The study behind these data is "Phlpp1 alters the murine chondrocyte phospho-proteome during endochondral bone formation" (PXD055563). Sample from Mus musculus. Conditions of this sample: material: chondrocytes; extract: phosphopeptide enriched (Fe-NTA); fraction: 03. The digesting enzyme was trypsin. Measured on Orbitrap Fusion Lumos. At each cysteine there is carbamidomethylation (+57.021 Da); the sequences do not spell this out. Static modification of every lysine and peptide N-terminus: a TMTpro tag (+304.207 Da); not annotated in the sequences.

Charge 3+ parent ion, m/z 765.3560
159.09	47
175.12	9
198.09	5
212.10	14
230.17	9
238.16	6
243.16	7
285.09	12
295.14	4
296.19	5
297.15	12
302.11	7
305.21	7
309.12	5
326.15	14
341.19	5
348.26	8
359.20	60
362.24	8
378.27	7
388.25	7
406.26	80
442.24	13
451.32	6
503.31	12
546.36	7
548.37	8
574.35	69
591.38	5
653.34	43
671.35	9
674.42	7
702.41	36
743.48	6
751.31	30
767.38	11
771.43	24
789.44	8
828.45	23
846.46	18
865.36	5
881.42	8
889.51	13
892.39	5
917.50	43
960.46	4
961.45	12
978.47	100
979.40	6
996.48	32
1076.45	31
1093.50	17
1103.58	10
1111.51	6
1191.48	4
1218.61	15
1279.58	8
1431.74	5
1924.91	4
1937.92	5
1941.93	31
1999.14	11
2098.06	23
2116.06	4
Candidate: TPAQSGAWDPNNPNT[Phospho]PSR, 98%
Molecular formula: C88[13C]7H146N27[15N]2O35P; Calculated mass: 2293.0449 Da; Precursor error: +0.5 ppm; Share of listed intensity explained: 77%; Bond coverage: 14 of 17; Protein: Transcription elongation factor SPT5 (Supt5h, O55201)
Assignments: y1 175.12, y3 359.20, y6 751.31, y7 865.36, y8 979.40, y9 1076.45, y10 1191.48, b1 406.26, b2 503.31, b3 574.35, b4 702.41, b5 789.44, b6 846.46, b7 917.50, b8 1103.58, b9 1218.61, y3-H2O 341.19, y4-H3PO4 442.24, y6-H3PO4 653.34, y7-H3PO4 767.38, y8-H3PO4 881.42, y9-H3PO4 978.47, y10-H3PO4 1093.50, y11-H3PO4 1279.58, b5-H2O 771.43, b6-H2O 828.45, a1 378.27, a3 546.36, a4 674.42, a7 889.51, PN internal 212.10, PAQ internal 297.15, WD internal 302.11, PNN internal 326.15, imm(W) 159.09, tag ion 305.21